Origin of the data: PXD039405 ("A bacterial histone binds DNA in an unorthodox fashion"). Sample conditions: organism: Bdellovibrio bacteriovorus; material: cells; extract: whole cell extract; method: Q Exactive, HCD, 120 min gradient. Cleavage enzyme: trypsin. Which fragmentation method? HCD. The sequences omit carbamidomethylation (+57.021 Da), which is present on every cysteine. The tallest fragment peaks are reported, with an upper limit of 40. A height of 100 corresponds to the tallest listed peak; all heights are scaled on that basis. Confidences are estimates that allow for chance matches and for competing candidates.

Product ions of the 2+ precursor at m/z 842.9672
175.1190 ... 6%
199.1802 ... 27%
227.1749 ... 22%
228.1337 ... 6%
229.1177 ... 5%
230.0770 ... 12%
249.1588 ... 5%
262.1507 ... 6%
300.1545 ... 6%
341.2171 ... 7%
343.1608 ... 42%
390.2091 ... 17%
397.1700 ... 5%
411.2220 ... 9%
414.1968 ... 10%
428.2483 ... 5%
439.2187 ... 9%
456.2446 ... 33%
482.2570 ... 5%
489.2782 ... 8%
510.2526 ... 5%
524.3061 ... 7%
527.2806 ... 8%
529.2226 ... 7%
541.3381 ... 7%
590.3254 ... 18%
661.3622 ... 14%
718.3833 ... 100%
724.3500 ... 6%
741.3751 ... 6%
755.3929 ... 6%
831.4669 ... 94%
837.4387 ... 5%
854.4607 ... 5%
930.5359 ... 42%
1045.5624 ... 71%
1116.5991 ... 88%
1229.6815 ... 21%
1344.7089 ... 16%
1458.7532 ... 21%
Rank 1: ILNDLADVLGATVGASR
Probability correct: 0.99
PTMs: none; Calculated mass: 1683.9155 Da; Bond coverage: 14 of 16; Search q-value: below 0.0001; Neutral mass: 1683.920 Da; Order not shown by the fragments: G14-A15
Explained peaks: y1+ 175.1190; a2+ 199.1802; b2+ 227.1749; LN internal 228.1337; DL internal 229.1177; ND internal 230.0770; y2+ 262.1507; DLA internal 300.1545; b3+ 341.2171; LND internal 343.1608; y4+ 390.2091; NDLA internal 414.1968; a4+ 428.2483; b4-NH3+ 439.2187; b4+ 456.2446; y5+ 489.2782; y6+ 590.3254; y7+ 661.3622; y8+ 718.3833; b7+ 755.3929; y9+ 831.4669; b8-NH3+ 837.4387; b8+ 854.4607; y10+ 930.5359; y11+ 1045.5624; y12+ 1116.5991; y13+ 1229.6815; y14+ 1344.7089; y15+ 1458.7532